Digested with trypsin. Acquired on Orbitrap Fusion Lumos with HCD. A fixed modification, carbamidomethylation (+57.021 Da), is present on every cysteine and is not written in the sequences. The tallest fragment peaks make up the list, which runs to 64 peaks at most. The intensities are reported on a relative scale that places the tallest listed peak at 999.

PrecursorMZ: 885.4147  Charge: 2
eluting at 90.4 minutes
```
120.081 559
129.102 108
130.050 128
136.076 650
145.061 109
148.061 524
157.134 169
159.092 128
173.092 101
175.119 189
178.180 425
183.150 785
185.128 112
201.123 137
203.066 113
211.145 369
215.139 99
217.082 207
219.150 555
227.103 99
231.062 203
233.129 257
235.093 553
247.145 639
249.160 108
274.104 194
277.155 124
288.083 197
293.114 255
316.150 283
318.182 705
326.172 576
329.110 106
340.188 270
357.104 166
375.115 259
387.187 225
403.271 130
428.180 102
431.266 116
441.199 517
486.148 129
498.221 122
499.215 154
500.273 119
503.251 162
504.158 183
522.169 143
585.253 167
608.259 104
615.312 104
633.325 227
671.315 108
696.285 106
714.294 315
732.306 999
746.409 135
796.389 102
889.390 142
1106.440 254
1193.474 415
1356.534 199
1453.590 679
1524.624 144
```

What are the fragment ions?
120.08 F immonium, 130.05 y1-H2O+, 136.08 Y immonium, 145.06 GS internal, 148.06 y1+, 157.13 AI-CO internal, 183.15 PI-CO internal, 185.13 AI internal, 201.12 IS internal, 203.07 SD internal, 211.15 PI internal, 217.08 y2-H2O+, 219.15 a2+, 227.10 EP internal, 231.06 DD internal, 235.09 y2+, 247.15 b2+, 249.16 LY-CO internal, 274.10 y3-H2O+, 277.16 LY internal, 288.08 DDG internal, 293.11 YE internal, 316.15 ISD internal, 318.18 b3+, 326.17 PID internal, 340.19 EPI internal, 375.12 DDGS internal, 387.19 AISD internal, 403.27 a4+, 431.27 b4+, 441.20 PIDD internal, 498.22 PIDDG internal, 503.25 LYEP internal, 504.16 y5-H2O+, 522.17 y5+, 585.25 PIDDGS internal, 615.31 b6-H2O+, 633.33 b6+, 714.29 y7-H2O+, 732.31 y7+, 746.41 b7+

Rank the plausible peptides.
FVAISDLYEPIDDGSE, confident

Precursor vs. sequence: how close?
Theoretical m/z 885.4094; mass error +5.9 ppm.

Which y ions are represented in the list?
y1, y2, y5 and y7.

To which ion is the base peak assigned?
The peak at m/z 732.306 is y7+: the last 7 residues (PIDDGSE), charge 1+.